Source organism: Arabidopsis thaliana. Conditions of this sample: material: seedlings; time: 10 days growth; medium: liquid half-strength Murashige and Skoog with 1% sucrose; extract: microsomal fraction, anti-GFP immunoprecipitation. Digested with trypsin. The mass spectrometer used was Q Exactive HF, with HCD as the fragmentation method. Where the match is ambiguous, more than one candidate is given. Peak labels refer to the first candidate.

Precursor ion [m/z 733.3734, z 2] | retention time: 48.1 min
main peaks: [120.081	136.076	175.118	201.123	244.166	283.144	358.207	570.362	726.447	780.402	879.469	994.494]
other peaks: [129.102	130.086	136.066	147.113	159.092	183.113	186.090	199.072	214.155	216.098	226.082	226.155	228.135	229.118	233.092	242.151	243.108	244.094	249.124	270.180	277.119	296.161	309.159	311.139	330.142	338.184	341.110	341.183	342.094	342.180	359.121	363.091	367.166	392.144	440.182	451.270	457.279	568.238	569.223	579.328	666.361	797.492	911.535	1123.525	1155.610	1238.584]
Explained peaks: {"y1+ +K": 147.113, "y2+ +P": 244.166, "y3+ +N": 358.207, "y4+ +V": 457.279, "y5+ +I": 570.362, "y7+ +GV": 726.447, "y8+ +A": 797.492, "y9+ +N": 911.535, "y11+ +ED": 1155.610, "b2+ +YF": 311.139, "b3+ +E": 440.182, "y1-H2O+": 129.102, "y1-NH3+": 130.086, "y2-H2O+": 226.155, "y3-NH3+": 341.183, "a2+": 283.144, "internal-NA": 186.090, "internal-AGV": 228.135, "internal-NAG": 243.108, "internal-FE-CO": 249.124, "internal-GVI": 270.180, "internal-FE": 277.119, "internal-EDN-H2O": 341.110, "internal-NAGV": 342.180, "internal-EDN": 359.121, "internal-FED": 392.144, "imm. F": 120.081, "imm. Y": 136.076}
Proposed sequence: YFEDNAGVIVNPK
Chance of being right: 0.99
PTMs: none; Precursor error: +5.0 ppm; Matched intensity: 65%; Measured neutral mass: 1464.732 Da